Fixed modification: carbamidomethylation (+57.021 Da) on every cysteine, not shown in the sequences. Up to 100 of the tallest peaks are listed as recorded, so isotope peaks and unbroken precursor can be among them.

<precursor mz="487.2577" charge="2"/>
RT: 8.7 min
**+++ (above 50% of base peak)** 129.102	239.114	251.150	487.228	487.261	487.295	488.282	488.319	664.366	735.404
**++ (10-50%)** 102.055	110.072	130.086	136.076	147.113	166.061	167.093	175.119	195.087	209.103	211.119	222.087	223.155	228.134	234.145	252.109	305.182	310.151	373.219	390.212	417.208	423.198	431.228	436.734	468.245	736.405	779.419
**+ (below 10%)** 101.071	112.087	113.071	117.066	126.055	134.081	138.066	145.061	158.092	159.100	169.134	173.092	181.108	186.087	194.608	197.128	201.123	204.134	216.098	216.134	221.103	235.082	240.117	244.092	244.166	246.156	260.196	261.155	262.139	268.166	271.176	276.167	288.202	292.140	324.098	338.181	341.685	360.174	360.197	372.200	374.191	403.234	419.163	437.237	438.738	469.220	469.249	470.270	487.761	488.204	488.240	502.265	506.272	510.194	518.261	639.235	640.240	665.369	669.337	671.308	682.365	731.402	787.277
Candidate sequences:
1. THAPVYASK, probability 0.99
Calculated monoisotopic mass: 972.5029 Da
Share of listed intensity explained: 41%
Source protein: N-acetylgalactosamine-6-sulfatase (GALNS, P34059)
Protein's organism: Homo sapiens
Measured neutral mass: 972.501 Da
Stretches of unproven order: P4-V5
Matched peaks:
* 110.072 = H immonium
* 129.102 = y1-H2O
* 130.086 = y1-NH3
* 136.076 = Y immonium
* 147.113 = y1
* 211.119 = a2
* 216.134 = y2-H2O
* 221.103 = b2-H2O
* 234.145 = y2
* 239.114 = b2
* 240.117 = b2 M+1
* 268.166 = internal APV
* 292.140 = b3-H2O
* 305.182 = y3
* 310.151 = b3
* 431.228 = internal APVY
* 436.734 = y8++
* 437.237 = y8++ M+1
* 468.245 = y4
* 469.249 = y4 M+1
* 487.261 = parent++
* 487.761 = parent++ M+1
* 506.272 = b5
* 518.261 = internal PVYAS
* 664.366 = y6
* 665.369 = y6 M+1
* 669.337 = b6
* 735.404 = y7
* 736.405 = y7 M+1

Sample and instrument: The sample material stems from Homo sapiens. Sample conditions: material: saliva; clinical group: healthy; fraction: 6. Method used for fragmentation: HCD.